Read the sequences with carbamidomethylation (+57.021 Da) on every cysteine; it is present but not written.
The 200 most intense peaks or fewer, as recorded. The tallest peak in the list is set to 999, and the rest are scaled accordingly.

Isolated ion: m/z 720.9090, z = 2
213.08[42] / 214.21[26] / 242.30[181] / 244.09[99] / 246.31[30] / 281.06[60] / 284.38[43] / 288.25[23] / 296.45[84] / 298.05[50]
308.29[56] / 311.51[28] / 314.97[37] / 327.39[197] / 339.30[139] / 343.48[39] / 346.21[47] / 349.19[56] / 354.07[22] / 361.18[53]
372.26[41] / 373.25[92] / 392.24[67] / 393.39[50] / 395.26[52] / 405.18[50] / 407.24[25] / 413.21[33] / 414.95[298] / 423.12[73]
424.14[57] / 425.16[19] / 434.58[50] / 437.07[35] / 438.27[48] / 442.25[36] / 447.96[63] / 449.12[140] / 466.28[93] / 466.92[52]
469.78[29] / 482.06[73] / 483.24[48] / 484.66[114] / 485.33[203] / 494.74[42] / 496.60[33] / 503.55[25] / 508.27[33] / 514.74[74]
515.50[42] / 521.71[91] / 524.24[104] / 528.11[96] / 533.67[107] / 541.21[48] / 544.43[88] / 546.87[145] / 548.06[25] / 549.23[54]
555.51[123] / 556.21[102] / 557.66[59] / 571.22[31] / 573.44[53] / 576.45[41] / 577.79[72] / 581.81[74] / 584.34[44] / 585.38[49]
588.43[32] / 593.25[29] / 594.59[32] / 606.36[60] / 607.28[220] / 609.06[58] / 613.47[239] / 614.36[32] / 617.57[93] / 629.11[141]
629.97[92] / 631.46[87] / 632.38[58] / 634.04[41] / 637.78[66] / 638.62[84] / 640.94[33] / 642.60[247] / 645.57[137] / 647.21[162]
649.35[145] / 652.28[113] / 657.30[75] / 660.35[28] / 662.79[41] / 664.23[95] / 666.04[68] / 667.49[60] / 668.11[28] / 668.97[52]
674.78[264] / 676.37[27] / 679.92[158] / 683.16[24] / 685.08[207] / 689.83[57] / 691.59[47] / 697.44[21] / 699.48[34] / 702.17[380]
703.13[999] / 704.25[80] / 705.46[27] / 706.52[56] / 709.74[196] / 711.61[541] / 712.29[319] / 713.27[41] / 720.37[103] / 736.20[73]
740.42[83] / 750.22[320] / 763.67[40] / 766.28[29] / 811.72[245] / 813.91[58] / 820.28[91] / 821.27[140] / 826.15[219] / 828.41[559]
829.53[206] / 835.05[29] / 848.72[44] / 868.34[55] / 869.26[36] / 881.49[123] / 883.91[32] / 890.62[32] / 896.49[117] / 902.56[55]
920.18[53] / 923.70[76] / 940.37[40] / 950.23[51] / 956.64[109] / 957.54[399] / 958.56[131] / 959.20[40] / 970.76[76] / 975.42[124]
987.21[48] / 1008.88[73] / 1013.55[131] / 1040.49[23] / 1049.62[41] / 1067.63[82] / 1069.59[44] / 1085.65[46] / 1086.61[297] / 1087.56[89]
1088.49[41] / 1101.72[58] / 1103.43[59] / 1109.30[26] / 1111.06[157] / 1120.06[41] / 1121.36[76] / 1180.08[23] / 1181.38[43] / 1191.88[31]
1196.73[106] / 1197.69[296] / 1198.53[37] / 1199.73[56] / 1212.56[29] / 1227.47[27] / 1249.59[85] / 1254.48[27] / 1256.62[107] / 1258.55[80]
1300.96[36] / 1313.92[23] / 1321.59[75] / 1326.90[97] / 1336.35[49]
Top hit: LAGIEEPFVLQPK
Certainty: moderate
Could also be: LAGLEEPFVLQPK [very weak]
These differ only by I and L, which have the same mass.
Matched peaks (top candidate): 242.30 [b3] | 244.09 [y2] | 372.26 [y3] | 414.95 [y7++] | 466.28 [b5-H2O] | 485.33 [y4] | 584.34 [y5] | 613.47 [b6] | 614.36 [b6 isotope] | 629.11 [y11++] | 711.61 [p-H2O++] | 828.41 [y7] | 829.53 [y7 isotope] | 956.64 [b9] | 957.54 [y8] | 958.56 [y8 isotope] | 1086.61 [y9] | 1087.56 [y9 isotope] | 1197.69 [b11] | 1198.53 [b11 isotope] | 1199.73 [y10] | 1256.62 [y11]

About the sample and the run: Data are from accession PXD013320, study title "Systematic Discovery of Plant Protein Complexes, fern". Taxonomy: Ceratopteris richardii. Conditions of this sample: run type: fraction series; material: frond extract; extract: native extract, size exclusion chromatography. Proteins were digested with trypsin. Instrument used: Orbitrap Fusion. Fragment masses are of low resolution, good to about 0.5 m/z.